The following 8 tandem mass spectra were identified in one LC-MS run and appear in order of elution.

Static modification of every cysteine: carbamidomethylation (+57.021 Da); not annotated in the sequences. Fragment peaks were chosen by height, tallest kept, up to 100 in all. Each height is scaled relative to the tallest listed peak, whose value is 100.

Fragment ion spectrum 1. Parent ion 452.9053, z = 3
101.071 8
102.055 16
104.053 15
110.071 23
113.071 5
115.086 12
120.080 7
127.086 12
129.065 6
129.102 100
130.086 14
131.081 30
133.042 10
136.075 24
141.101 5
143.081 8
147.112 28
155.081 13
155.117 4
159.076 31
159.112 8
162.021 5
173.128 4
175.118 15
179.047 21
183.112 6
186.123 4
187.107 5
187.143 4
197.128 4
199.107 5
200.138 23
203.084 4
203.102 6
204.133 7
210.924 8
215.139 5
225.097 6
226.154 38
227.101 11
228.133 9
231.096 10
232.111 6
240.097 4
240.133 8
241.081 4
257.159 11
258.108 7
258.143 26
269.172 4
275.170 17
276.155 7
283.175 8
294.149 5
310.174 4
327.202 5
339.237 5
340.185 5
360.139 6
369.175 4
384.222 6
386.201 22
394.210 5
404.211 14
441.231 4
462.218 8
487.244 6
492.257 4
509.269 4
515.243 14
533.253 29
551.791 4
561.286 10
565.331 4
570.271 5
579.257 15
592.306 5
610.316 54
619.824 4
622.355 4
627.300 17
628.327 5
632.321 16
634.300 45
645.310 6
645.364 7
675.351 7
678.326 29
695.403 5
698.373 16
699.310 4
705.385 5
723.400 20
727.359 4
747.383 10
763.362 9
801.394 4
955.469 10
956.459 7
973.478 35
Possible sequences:
1) TGPKPELTEEQK - 0.99
Modifications: none; Precursor mass error: +0.6 ppm; Explained intensity: 51%; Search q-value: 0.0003; Neutral mass: 1355.694 Da; Stretches of unproven order: P3-K4, P5-E6
Fragment assignments: {"101.071": "Imm-Q", "102.055": "Imm-E", "129.102": "y1-H2O", "130.086": "y1-NH3", "131.081": "a2", "147.112": "y1", "159.076": "b2", "228.133": "a3", "257.159": "y2-H2O", "258.143": "y2-NH3", "275.170": "y2", "283.175": "int. GPK", "340.185": "int. PEL", "360.139": "int. TEE", "384.222": "b4", "386.201": "y3-H2O", "404.211": "y3", "441.231": "int. PELT", "487.244": "y8++", "515.243": "y4-H2O", "533.253": "y4", "565.331": "int. PKPEL", "570.271": "int. PELTE", "592.306": "b6-H2O", "610.316": "b6", "628.327": "y11++", "634.300": "y5", "695.403": "a7", "705.385": "b7-H2O", "723.400": "b7", "747.383": "y6", "955.469": "y8-H2O", "956.459": "y8-NH3", "973.478": "y8"}

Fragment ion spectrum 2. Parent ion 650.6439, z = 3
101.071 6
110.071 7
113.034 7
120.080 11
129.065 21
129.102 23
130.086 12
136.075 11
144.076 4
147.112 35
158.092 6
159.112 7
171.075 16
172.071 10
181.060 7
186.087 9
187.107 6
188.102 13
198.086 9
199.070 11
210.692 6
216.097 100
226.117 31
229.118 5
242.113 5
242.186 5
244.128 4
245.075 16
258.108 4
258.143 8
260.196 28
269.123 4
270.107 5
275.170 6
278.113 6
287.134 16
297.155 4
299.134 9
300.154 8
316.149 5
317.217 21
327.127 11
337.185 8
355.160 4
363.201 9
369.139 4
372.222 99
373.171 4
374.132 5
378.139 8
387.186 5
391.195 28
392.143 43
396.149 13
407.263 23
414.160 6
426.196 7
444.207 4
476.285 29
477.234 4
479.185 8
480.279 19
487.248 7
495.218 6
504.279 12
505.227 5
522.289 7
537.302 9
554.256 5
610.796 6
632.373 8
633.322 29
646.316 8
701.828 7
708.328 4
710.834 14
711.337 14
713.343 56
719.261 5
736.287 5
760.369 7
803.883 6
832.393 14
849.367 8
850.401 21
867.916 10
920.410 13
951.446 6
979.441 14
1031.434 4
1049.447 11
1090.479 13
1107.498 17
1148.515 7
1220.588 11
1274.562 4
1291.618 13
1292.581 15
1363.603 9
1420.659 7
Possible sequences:
1) TNAGSVEAIQEHPEDPQK - 0.99
Modifications: none; Precursor mass error: -1.4 ppm; Explained intensity: 59%; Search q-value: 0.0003; Neutral mass: 1948.910 Da; Stretches of unproven order: T1-N2, P13-E14
Fragment assignments: {"101.071": "Imm-Q", "110.071": "Imm-H", "129.065": "int. AG", "129.102": "y1-H2O", "130.086": "y1-NH3", "147.112": "y1", "158.092": "int. NA-CO", "159.112": "int. SV-CO", "186.087": "int. NA", "187.107": "int. SV", "188.102": "a2", "198.086": "b2-H2O", "199.070": "b2-NH3", "216.097": "b2", "226.117": "int. PQ", "229.118": "int. VE", "244.128": "y4++", "245.075": "int. ED", "258.108": "int. QE", "258.143": "y2-NH3", "269.123": "b3-H2O", "270.107": "b3-NH3", "275.170": "y2", "287.134": "b3", "300.154": "int. VEA", "316.149": "int. SVE", "327.127": "b4-NH3", "372.222": "y3", "373.171": "int. GSVE", "387.186": "int. SVEA", "414.160": "b5-NH3", "479.185": "int. HPED", "487.248": "y4", "554.256": "y9++", "610.796": "y10++", "646.316": "y11++", "701.828": "y12-H2O++", "710.834": "y12++", "711.337": "y12++ M+1", "713.343": "y6", "760.369": "y13++", "803.883": "y14++", "832.393": "y15++", "850.401": "y7", "867.916": "y16++", "979.441": "y8", "1090.479": "y9-NH3", "1107.498": "y9", "1220.588": "y10", "1291.618": "y11", "1420.659": "y12"}

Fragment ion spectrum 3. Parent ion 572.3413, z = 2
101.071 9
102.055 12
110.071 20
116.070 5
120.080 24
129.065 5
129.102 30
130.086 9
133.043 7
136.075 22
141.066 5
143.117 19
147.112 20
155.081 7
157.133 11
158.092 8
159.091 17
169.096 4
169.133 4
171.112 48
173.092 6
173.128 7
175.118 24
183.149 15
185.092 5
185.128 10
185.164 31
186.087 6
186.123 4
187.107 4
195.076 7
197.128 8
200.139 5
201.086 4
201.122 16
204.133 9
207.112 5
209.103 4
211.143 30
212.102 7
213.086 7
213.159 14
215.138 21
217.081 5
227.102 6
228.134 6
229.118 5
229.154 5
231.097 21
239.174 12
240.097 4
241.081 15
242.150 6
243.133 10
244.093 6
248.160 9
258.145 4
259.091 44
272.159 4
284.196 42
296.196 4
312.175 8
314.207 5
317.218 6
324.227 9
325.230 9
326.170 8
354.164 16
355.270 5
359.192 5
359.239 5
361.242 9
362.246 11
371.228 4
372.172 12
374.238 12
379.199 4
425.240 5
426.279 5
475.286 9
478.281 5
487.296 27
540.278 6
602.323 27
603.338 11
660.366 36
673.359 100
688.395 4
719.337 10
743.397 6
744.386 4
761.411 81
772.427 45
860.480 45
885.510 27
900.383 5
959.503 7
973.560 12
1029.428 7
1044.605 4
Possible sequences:
1) VAIVTGGATGLGK - 0.99
Modifications: none; Precursor mass error: +1.9 ppm; Explained intensity: 33%; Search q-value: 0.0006; Neutral mass: 1142.668 Da; Stretches of unproven order: G7-A8
Fragment assignments: {"129.102": "y1-H2O", "130.086": "y1-NH3", "143.117": "a2", "147.112": "y1", "171.112": "b2", "186.087": "int. GGA", "186.123": "y2-H2O", "187.107": "y2-NH3", "204.133": "y2", "228.134": "int. GLG", "258.145": "int. VTG", "272.159": "int. TGL", "284.196": "b3", "296.196": "int. IVT-H2O", "314.207": "int. IVT", "317.218": "y3", "371.228": "int. IVTG", "374.238": "y4", "475.286": "y5", "478.281": "y11-H2O++", "603.338": "y7", "660.366": "y8", "743.397": "y9-H2O", "744.386": "y9-NH3", "761.411": "y9", "860.480": "y10", "973.560": "y11", "1044.605": "y12"}

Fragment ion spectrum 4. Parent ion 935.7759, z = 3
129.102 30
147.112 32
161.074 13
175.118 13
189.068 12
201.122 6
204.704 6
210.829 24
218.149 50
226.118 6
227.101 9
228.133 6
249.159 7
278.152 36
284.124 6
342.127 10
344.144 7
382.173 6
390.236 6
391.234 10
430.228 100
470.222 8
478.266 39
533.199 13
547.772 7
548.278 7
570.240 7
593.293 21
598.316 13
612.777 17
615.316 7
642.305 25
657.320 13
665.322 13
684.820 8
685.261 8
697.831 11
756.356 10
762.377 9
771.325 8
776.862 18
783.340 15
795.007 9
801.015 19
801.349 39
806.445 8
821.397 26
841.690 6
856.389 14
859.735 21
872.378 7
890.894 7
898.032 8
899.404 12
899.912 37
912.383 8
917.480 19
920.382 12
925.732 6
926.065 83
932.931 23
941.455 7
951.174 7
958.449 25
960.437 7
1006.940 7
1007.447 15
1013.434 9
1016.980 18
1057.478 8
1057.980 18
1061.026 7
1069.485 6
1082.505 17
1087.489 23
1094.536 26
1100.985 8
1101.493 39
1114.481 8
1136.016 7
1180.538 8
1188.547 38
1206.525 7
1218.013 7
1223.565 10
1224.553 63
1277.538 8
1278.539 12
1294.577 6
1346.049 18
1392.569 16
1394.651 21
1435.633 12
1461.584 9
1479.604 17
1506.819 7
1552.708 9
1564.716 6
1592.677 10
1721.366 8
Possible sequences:
1) IDDPEDKKPEDWDKPQNIPDPDAK - 0.90
Modifications: none; Precursor mass error: -2.9 ppm; Explained intensity: 35%; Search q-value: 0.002; Neutral mass: 2804.306 Da; Stretches of unproven order: I1-D2, P4-E5, P9-D11, W12-K14, P15-I18, P19-D20, P21-D22
Fragment assignments: {"129.102": "y1-H2O", "147.112": "y1", "201.122": "a2", "218.149": "y2", "284.124": "int. PDA", "342.127": "int. DPE", "344.144": "b3", "430.228": "y4", "470.222": "int. PEDK", "547.772": "y10++", "548.278": "y10++ M+1", "570.240": "b5", "598.316": "int. PEDKK", "642.305": "y6", "665.322": "int. PQNIPD", "685.261": "b6", "762.377": "y13++", "771.325": "int. PEDWDK", "783.340": "b13-H2O++", "821.397": "y21+++", "856.389": "b14++", "859.735": "y22+++", "932.931": "y16++", "941.455": "b8", "960.437": "b16-NH3++", "1061.026": "y18++", "1082.505": "b18++", "1094.536": "y10", "1188.547": "b20++", "1294.577": "b22++"}

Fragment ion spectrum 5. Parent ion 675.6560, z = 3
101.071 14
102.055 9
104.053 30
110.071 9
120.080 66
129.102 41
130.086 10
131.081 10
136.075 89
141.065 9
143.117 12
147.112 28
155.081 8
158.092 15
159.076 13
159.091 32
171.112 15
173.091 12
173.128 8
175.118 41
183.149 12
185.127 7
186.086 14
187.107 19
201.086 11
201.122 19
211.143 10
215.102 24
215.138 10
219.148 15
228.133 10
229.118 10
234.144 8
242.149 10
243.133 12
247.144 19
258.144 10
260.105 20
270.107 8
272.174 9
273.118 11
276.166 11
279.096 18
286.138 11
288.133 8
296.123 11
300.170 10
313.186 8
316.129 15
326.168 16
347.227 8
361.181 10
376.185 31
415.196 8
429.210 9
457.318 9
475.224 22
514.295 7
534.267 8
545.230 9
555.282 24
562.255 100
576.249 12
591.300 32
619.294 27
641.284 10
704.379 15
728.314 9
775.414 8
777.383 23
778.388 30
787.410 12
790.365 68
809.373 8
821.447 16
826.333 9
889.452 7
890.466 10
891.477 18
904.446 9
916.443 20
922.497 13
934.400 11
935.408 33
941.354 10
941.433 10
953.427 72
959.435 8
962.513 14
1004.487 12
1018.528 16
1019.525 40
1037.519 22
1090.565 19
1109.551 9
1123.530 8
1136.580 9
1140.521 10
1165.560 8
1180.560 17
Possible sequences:
1) GTGGVDTASVGGIYDISNADR - 0.99
Modifications: none; Precursor mass error: +0.7 ppm; Explained intensity: 33%; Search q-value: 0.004; Neutral mass: 2023.946 Da; Stretches of unproven order: G1-T2, V5-V10, D15-I16, A19-D20
Fragment assignments: {"131.081": "a2", "136.075": "Imm-Y", "141.065": "b2-H2O", "158.092": "y1-NH3", "159.076": "b2", "175.118": "y1", "228.133": "int. GGI", "258.144": "int. ASV", "273.118": "b4", "361.181": "y3", "475.224": "y4", "545.230": "y5-NH3", "562.255": "y5", "641.284": "b8-H2O", "728.314": "b9-H2O", "790.365": "y7", "935.408": "y8-H2O", "941.433": "b12-H2O", "953.427": "y8", "959.435": "b12", "1123.530": "y10", "1180.560": "y11"}
Likely also present: EAFDNAISELDK, charge 2, m/z 676.32; its peaks: y1 147.112, b2 201.086, y6 704.379, y7 775.414, y8 889.452, y9 1004.487

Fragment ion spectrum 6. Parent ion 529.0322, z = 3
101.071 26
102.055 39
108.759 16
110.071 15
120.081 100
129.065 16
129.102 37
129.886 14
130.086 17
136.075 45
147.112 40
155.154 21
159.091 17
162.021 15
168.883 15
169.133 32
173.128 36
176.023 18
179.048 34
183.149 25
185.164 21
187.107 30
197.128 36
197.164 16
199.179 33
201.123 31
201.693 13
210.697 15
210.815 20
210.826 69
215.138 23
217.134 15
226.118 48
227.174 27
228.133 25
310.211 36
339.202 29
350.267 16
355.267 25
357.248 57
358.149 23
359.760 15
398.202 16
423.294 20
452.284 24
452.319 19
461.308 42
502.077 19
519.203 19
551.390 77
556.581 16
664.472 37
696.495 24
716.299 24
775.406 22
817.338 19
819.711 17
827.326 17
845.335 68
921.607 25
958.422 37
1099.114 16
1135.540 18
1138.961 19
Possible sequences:
1) KILPVIPQLIIPIK - 0.95
Modifications: none; Precursor mass error: +0.3 ppm; Explained intensity: 32%; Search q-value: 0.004; Neutral mass: 1584.075 Da; Stretches of unproven order: K1-L3, P7-Q8, P12-I13
Fragment assignments: {"101.071": "Imm-Q", "129.102": "y1-H2O", "130.086": "y1-NH3", "147.112": "y1", "169.133": "b3-H2O++", "310.211": "int. LPV", "339.202": "int. IPQ", "355.267": "b3", "357.248": "y3", "423.294": "int. ILPV", "452.284": "int. IPQL", "452.319": "b4", "461.308": "y8++", "551.390": "b5", "664.472": "b6", "696.495": "y6", "921.607": "y8"}

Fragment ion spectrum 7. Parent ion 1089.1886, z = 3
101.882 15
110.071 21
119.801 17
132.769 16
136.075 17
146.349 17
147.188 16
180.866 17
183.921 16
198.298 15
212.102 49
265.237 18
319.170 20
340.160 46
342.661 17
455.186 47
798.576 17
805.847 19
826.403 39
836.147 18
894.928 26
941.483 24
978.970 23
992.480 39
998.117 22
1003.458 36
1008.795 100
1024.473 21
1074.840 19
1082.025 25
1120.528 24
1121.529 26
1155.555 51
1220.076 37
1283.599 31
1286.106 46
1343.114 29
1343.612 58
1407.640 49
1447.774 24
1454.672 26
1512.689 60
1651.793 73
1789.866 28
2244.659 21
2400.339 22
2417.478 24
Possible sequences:
1) AGLPNQDMEFVQFHPTGIYGAGCLITEGSR - 0.90
Modifications: only the fixed ones; Precursor mass error: +3.3 ppm; Explained intensity: 54%; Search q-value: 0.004; Neutral mass: 3264.544 Da; Stretches of unproven order: A1-L3, P4-Q6, D7-M8, V11-F13, P15-I18, G20-A21, G22-E27, G28-R30
Fragment assignments: {"110.071": "Imm-H", "136.075": "Imm-Y", "319.170": "y3", "340.160": "int. PNQ", "455.186": "int. PNQD", "826.403": "y16++", "894.928": "y17++", "992.480": "y9", "1008.795": "y27+++", "1082.025": "y20++", "1120.528": "y11", "1121.529": "y11 M+1", "1155.555": "y21++", "1220.076": "y22++", "1283.599": "y12", "1343.114": "y24++", "1343.612": "y24++ M+1", "1512.689": "y27++", "1651.793": "y16"}

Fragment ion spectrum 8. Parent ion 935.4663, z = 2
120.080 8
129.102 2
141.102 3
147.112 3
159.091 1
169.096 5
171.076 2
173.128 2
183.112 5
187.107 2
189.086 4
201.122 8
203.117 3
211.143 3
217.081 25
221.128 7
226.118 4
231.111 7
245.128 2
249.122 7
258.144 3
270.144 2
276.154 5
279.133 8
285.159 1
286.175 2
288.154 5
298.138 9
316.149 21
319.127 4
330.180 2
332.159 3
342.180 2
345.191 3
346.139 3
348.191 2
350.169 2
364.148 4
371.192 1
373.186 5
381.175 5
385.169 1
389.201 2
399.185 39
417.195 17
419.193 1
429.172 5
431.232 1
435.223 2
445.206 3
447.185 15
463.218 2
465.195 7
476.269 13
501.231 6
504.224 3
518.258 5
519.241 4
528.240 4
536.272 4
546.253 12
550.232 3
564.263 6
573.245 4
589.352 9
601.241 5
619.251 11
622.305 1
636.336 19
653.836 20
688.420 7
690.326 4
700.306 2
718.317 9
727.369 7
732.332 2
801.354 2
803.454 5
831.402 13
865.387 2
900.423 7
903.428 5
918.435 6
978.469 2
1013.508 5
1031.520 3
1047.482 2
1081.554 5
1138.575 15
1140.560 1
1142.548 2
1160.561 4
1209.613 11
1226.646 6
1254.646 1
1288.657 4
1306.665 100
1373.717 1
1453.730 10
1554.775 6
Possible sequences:
1) TDVTFPAGFMDVISIEK - 0.99
Modifications: none; Precursor mass error: -2.6 ppm; Explained intensity: 69%; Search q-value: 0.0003; Neutral mass: 1868.918 Da; Stretches of unproven order: T1-D2, F9-M10, S14-I15
Fragment assignments: {"120.080": "Imm-F", "129.102": "y1-H2O", "141.102": "int. PA-CO", "147.112": "y1", "169.096": "int. PA", "173.128": "int. VT-CO", "183.112": "int. VT-H2O", "189.086": "a2", "201.122": "int. VT", "217.081": "b2", "221.128": "int. TF-CO", "226.118": "int. PAG", "231.111": "int. TF-H2O", "245.128": "int. FP", "249.122": "int. TF", "258.144": "y2-H2O", "276.154": "y2", "288.154": "a3", "298.138": "b3-H2O", "316.149": "b3", "330.180": "int. VTF-H2O", "346.139": "int. MDV", "348.191": "int. VTF", "373.186": "int. FPAG", "389.201": "a4", "399.185": "b4-H2O", "417.195": "b4", "463.218": "int. DVTF", "476.269": "y4", "504.224": "int. PAGFM", "536.272": "a5", "546.253": "b5-H2O", "564.263": "b5", "589.352": "y5", "619.251": "int. PAGFMD", "653.836": "y12++", "688.420": "y6", "727.369": "y13++", "803.454": "y7", "918.435": "b9-H2O", "1081.554": "y9", "1138.575": "y10", "1209.613": "y11", "1288.657": "y12-H2O", "1306.665": "y12", "1453.730": "y13", "1554.775": "y14"}

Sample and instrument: Species sampled: Actinia fragacea. Sample conditions: extract: SDT buffer protein extract, trypsin digest. Cleaved with trypsin. Run on Q Exactive HF.